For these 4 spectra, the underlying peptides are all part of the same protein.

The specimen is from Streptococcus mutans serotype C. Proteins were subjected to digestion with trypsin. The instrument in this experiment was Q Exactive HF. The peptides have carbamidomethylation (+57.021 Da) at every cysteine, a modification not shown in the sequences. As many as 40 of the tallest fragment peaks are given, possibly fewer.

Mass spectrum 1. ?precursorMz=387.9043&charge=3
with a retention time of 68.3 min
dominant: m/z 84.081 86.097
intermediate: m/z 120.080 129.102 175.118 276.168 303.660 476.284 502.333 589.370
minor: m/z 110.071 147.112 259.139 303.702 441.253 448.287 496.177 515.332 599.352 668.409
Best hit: KFSIPSLLTR
Match probability: 0.99
Assigned peaks:
mz,ion
84.081,imm K-NH3
86.097,imm L/I
120.080,imm F
175.118,y1
259.139,b2-NH3
276.168,b2
448.287,a4
476.284,b4
502.333,y4
589.370,y5
668.409,y6-H2O

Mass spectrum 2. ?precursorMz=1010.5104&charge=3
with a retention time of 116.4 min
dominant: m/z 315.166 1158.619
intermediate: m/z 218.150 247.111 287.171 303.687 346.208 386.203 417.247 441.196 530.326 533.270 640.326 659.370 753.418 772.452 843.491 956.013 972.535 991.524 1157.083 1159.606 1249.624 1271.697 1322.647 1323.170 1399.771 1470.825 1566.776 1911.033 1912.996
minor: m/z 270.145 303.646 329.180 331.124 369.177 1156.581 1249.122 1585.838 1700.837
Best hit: SNIAFGQSDQAPLDDAKIWEALELAQAK
Match probability: 0.99
Assigned peaks:
mz,ion
218.150,y2
287.171,a3
315.166,b3
329.180,y3-NH3
331.124,int(QSD)
346.208,y3
369.177,b4-NH3
386.203,b4
417.247,y4
441.196,int(PLDD)
530.326,y5
533.270,b5
640.326,int(PLDDAK)
659.370,y6
772.452,y7
843.491,y8
956.013,y17++
972.535,y9
991.524,y18++
1156.581,y21++
1157.083,y21++ isotope
1158.619,y10
1249.122,y23++
1249.624,y23++ isotope
1271.697,y11
1322.647,y24++
1399.771,y12
1470.825,y13
1585.838,y14
1911.033,y17

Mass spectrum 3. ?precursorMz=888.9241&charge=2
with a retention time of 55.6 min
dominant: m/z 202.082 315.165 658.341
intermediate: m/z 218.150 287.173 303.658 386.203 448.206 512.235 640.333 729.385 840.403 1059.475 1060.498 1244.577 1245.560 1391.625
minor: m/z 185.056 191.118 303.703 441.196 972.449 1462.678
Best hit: SNIAFGQSDQAPLDDAK
Match probability: 0.99
Assigned peaks:
mz,ion
185.056,b2-NH3
202.082,b2
218.150,y2
287.173,a3
315.165,b3
386.203,b4
441.196,int(PLDD)
448.206,y4
512.235,int(PLDDA)
640.333,y6-H2O
658.341,y6
729.385,y7
840.403,y8-NH3
972.449,y9
1059.475,y10
1244.577,y12
1391.625,y13
1462.678,y14

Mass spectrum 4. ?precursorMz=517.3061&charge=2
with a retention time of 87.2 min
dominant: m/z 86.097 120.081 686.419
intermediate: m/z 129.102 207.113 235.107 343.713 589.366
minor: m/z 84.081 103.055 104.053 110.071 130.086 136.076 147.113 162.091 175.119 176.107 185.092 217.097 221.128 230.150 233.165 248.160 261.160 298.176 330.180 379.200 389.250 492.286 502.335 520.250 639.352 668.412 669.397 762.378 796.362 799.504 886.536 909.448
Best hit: FSIPSLLTR
Match probability: 0.99
Assigned peaks:
mz,ion
86.097,imm L/I
120.081,imm F
175.119,y1
185.092,int(PS)
207.113,a2
217.097,b2-H2O
235.107,b2
298.176,int(SIP)
330.180,b3-H2O
343.713,y6++
389.250,y3
502.335,y4
589.366,y5
668.412,y6-H2O
669.397,y6-NH3
686.419,y6
799.504,y7
886.536,y8
Probably co-isolated: FTDRFELFIMTK/3 at m/z 516.60, with y1 147.113, y2 248.160, y3 379.200, y4 492.286, b4 520.250, y5 639.352, b6 796.362, b7 909.448

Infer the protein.
ABC transporter ATP-binding protein (IGS65_003585, A0AAX1K4C0).

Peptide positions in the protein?
KFSIPSLLTR (108-117), FSIPSLLTR (109-117), SNIAFGQSDQAPLDDAK (444-460), SNIAFGQSDQAPLDDAKIWEALELAQAK (444-471).

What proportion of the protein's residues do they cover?
Coverage: 38 of 600 residues, 6%.